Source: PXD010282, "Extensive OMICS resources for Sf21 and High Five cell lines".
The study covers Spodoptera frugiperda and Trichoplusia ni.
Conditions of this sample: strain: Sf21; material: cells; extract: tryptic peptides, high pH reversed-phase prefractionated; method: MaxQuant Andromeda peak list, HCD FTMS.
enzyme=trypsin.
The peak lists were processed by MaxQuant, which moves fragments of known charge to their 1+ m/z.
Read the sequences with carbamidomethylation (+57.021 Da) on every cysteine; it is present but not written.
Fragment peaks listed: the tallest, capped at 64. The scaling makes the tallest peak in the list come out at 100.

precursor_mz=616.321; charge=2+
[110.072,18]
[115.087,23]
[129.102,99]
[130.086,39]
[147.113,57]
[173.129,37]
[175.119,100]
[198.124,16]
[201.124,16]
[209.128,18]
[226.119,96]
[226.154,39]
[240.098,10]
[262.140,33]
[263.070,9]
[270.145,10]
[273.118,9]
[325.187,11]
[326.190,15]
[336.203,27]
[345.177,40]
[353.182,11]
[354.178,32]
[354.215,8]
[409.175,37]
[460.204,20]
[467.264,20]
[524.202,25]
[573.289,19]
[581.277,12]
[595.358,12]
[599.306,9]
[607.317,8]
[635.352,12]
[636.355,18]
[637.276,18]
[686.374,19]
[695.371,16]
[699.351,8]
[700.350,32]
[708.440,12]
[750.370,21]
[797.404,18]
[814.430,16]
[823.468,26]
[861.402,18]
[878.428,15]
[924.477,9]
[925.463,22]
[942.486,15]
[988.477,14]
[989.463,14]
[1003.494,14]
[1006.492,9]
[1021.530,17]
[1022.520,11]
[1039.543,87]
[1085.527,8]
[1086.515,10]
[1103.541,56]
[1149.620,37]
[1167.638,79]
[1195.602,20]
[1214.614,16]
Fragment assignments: 129.102 [y_1-H2O], 130.086 [y_1-NH3], 147.113 [y_1], 209.128 [b_2-NH3], 226.154 [b_2], 262.140 [y_2], 336.203 [b_3-H2O], 345.177 [y_3-CH4SO], 354.178 [int. PQQ], 354.215 [b_3], 409.175 [y_3], 460.204 [y_4-CH4SO], 467.264 [int. PQQL], 524.202 [y_4], 573.289 [y_5-CH4SO], 595.358 [b_5], 607.317 [precursor-H2O 2+], 686.374 [y_6-CH4SO], 695.371 [int. PQQLLD], 708.440 [b_6], 750.370 [y_6], 814.430 [y_7-CH4SO], 823.468 [b_7], 861.402 [y_7-NH3], 878.428 [y_7], 942.486 [y_8-CH4SO], 988.477 [y_8-H2O], 989.463 [y_8-NH3], 1006.492 [y_8], 1021.530 [b_9-CH4SO], 1039.543 [y_9-CH4SO], 1085.527 [b_9], 1086.515 [y_9-NH3], 1103.541 [y_9]
Assignment: KPQQLLDM(ox)DK - firm
Mods: oxidation on M8; Formula: C52H90N14O18S; Monoisotopic mass: 1230.6278 Da; Share of listed intensity explained: 56%; Bonds covered: 9 of 9